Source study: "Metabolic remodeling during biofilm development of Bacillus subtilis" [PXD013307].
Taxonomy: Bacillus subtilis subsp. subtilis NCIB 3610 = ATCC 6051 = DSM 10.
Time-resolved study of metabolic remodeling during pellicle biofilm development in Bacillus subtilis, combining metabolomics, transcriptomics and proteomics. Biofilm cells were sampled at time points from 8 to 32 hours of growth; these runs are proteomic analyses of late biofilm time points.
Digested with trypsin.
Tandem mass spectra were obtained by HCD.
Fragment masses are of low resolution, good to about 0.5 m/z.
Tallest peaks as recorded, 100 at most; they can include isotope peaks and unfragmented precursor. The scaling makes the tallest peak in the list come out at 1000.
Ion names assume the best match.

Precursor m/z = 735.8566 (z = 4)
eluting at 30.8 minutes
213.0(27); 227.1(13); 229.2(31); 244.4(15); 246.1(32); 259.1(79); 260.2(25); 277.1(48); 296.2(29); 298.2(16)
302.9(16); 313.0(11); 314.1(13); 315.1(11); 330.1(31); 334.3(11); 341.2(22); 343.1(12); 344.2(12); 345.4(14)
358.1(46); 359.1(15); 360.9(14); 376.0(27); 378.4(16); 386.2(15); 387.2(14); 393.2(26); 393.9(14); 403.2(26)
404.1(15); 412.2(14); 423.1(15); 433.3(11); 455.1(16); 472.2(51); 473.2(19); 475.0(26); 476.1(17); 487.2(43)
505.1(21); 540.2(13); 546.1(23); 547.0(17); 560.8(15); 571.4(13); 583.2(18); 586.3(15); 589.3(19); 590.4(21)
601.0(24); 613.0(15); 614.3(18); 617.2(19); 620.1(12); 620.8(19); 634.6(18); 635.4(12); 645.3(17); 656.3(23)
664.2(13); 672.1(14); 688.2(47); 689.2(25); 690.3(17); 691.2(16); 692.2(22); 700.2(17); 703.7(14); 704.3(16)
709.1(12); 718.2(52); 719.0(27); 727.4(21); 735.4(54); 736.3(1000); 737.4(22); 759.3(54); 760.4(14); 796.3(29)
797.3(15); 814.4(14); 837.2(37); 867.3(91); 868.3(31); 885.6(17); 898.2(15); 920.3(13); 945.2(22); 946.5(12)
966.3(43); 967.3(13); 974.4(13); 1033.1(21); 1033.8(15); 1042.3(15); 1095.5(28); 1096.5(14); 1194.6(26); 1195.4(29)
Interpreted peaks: 246.1 = y2, 472.2 = y4, 473.2 = y4+i, 583.2 = y5-18, 656.3 = b6, 688.2 = y6, 689.2 = y6+i, 759.3 = y7, 760.4 = y7+i, 837.2 = b15(2+), 885.6 = b16(2+), 945.2 = y9
Candidates:
1. AGLREELETEKAESEPPESVASEPEAR (fairly high, 90%)
Modifications: none
Calculated mass: 2939.3996 Da
Error: -0.8 ppm
Bonds covered: 8 of 26
Organism: Bacillus subtilis
Precursor neutral mass: 2939.397 Da